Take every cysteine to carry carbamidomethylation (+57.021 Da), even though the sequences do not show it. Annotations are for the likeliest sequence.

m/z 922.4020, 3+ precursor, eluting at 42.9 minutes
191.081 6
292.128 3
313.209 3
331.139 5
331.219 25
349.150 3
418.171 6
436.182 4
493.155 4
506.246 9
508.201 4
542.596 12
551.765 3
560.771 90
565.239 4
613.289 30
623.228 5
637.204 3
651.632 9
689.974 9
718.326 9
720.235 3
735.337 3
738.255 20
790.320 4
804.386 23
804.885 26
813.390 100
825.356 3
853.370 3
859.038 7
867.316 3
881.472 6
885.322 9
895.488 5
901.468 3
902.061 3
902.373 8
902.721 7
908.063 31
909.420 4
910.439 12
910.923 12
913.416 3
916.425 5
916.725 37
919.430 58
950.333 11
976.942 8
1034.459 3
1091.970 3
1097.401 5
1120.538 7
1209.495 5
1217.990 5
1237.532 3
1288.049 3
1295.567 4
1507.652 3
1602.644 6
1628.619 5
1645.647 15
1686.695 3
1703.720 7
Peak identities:
191.081 b1
292.128 b2
313.209 y2-18
331.139 b3-18
331.219 y2
349.150 b3
418.171 b4-18
436.182 b4
493.155 internal FDDD
506.246 internal DPHR
551.765 y9-18^2+
560.771 y9^2+
565.239 b5-18
718.326 internal PDPHRD
804.386 y13-18^2+
804.885 y13-17^2+
813.390 y13^2+
825.356 y21^3+
859.038 y22^3+
910.923 y15-17^2+
916.725 precursor-17^3+
919.430 y15^2+
976.942 y16^2+
1034.459 y17^2+
1091.970 y18^2+
1120.538 y9
1217.990 b21^2+
1237.532 y21^2+
1288.049 y22^2+
1628.619 b14-17
1645.647 b14
ID: [+43.0058]-FTGSFDDDPDPHRDPYGEEVDRR, probability 0.99
Modifications: carbamylation on the N-terminus | Precursor error: +3.3 ppm | Matched intensity: 67% | Bond coverage: 11 of 22 | Source protein: Protein transport protein Sec16A (SEC16A, O15027) | Residues: 1324-1346 | Taxon: Homo sapiens

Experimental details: The specimen is from Homo sapiens. Sample details: strain: BT-474; material: cultured breast cancer cells; extract: full proteome, hydrophilic strong anion exchange fractionation; fraction: 24. Enzymatic digestion was performed using trypsin. Fragmentation was done with HCD.